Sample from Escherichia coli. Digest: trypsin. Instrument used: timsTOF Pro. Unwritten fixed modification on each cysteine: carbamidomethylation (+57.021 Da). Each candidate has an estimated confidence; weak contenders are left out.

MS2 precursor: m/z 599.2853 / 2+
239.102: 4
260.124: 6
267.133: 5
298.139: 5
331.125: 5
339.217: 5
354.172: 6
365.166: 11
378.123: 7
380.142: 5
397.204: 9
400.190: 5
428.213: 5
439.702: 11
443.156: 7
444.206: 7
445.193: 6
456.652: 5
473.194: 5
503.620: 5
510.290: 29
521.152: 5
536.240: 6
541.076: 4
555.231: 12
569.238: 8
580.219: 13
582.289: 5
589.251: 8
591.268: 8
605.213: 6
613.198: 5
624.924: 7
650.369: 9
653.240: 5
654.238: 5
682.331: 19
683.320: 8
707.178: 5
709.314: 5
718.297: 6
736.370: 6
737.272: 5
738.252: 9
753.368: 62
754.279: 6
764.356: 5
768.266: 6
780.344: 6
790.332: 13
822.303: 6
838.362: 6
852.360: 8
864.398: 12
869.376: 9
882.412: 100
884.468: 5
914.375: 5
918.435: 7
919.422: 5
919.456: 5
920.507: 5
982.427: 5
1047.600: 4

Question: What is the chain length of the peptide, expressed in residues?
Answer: Number of residues: 11.

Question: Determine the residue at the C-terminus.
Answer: K = lysine.

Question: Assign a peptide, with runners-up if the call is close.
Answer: {"DSIEAGDISYK": 0.99}

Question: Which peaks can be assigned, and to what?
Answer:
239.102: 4 [unassigned]
260.124: 6 [unassigned]
267.133: 5 [unassigned]
298.139: 5 [b3-H2O]
331.125: 5 [unassigned]
339.217: 5 [unassigned]
354.172: 6 [unassigned]
365.166: 11 [unassigned]
378.123: 7 [unassigned]
380.142: 5 [unassigned]
397.204: 9 [y3]
400.190: 5 [unassigned]
428.213: 5 [unassigned]
439.702: 11 [unassigned]
443.156: 7 [unassigned]
444.206: 7 [unassigned]
445.193: 6 [b4]
456.652: 5 [unassigned]
473.194: 5 [unassigned]
503.620: 5 [unassigned]
510.290: 29 [y4]
521.152: 5 [unassigned]
536.240: 6 [unassigned]
541.076: 4 [unassigned]
555.231: 12 [b6-H2O]
569.238: 8 [unassigned]
580.219: 13 [unassigned]
582.289: 5 [unassigned]
589.251: 8 [unassigned]
591.268: 8 [unassigned]
605.213: 6 [unassigned]
613.198: 5 [unassigned]
624.924: 7 [unassigned]
650.369: 9 [unassigned]
653.240: 5 [unassigned]
654.238: 5 [unassigned]
682.331: 19 [y6]
683.320: 8 [unassigned]
707.178: 5 [unassigned]
709.314: 5 [unassigned]
718.297: 6 [unassigned]
736.370: 6 [unassigned]
737.272: 5 [unassigned]
738.252: 9 [unassigned]
753.368: 62 [y7]
754.279: 6 [unassigned]
764.356: 5 [unassigned]
768.266: 6 [unassigned]
780.344: 6 [unassigned]
790.332: 13 [unassigned]
822.303: 6 [unassigned]
838.362: 6 [unassigned]
852.360: 8 [unassigned]
864.398: 12 [y8-H2O]
869.376: 9 [unassigned]
882.412: 100 [y8]
884.468: 5 [unassigned]
914.375: 5 [unassigned]
918.435: 7 [unassigned]
919.422: 5 [unassigned]
919.456: 5 [unassigned]
920.507: 5 [unassigned]
982.427: 5 [unassigned]
1047.600: 4 [unassigned]

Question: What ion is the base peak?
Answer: Ion: y8. m/z: 882.412. Corresponds to the last 8 residues (EAGDISYK), charge 1+.

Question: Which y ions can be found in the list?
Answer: y3, y4, y6, y7 and y8.